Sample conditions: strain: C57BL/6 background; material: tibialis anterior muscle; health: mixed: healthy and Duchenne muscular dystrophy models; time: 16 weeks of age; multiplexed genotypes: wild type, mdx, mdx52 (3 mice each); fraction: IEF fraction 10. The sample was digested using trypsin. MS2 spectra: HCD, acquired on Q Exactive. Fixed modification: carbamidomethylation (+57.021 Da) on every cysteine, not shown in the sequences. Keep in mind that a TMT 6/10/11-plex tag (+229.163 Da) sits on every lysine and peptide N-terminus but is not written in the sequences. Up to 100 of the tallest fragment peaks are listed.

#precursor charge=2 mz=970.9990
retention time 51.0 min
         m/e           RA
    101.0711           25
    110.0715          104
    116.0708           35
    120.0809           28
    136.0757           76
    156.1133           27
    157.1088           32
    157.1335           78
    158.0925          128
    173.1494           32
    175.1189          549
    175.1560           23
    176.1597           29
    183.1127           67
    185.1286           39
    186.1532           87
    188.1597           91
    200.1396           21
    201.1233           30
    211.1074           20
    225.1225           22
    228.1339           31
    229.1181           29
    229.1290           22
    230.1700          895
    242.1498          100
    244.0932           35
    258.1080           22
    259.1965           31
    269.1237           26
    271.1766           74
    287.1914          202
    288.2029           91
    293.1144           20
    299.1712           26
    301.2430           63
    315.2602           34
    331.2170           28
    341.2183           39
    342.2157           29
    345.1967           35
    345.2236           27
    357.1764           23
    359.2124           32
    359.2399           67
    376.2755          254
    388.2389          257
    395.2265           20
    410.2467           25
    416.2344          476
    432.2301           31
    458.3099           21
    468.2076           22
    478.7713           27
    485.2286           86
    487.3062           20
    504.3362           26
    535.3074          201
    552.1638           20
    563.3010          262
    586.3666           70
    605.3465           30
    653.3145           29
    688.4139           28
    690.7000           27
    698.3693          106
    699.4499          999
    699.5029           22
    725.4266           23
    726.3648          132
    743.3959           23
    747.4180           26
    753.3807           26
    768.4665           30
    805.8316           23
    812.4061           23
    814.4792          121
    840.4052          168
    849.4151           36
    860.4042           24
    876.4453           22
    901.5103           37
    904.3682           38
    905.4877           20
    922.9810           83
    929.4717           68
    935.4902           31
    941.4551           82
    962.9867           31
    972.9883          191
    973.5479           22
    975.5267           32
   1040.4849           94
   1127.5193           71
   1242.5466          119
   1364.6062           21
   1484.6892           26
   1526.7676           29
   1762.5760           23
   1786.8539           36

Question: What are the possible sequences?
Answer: GEFYNEASN(+0.98)LQVAIR [almost certain, 99%]

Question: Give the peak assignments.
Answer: imm. Q at 101.0711, imm. F at 120.0809, imm. Y at 136.0757, y_1-H2O at 157.1088, int(AI-CO) at 157.1335, y_1-NH3 at 158.0925, y_1 at 175.1189, int(AI) at 185.1286, int(QV-CO) at 200.1396, int(N(+0.98)L-CO) at 201.1233, int(QV) at 228.1339, int(N(+0.98)L) at 229.1181, whole tag at 230.1700, int(LQ) at 242.1498, int(NE) at 244.0932, a_1 at 259.1965, y_2-NH3 at 271.1766, b_1 at 287.1914, y_2 at 288.2029, int(QVA) at 299.1712, int(LQV) at 341.2183, y_3-NH3 at 342.2157, int(N(+0.98)LQ) at 357.1764, y_3 at 359.2399, a_2 at 388.2389, b_2 at 416.2344, y_4 at 458.3099, a_3 at 535.3074, b_3 at 563.3010, y_5 at 586.3666, a_4 at 698.3693, y_6 at 699.4499, b_4 at 726.3648, y_7 at 814.4792, b_5 at 840.4052, y_8 at 901.5103, b_7 at 1040.4849, b_8 at 1127.5193, b_9 at 1242.5466

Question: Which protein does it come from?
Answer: NADH dehydrogenase [ubiquinone] flavoprotein 1, mitochondrial (Ndufv1, Q91YT0), residues 160 to 174.

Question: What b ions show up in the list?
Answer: b1, b2, b3, b4, b5, b7, b8 and b9.

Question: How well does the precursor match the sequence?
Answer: The computed m/z is 970.9994; the error is therefore -0.4 ppm.

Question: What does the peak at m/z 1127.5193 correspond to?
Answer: Peak m/z 1127.5193 -> b_8: the first 8 residues (GEFYNEAS), charge 1+.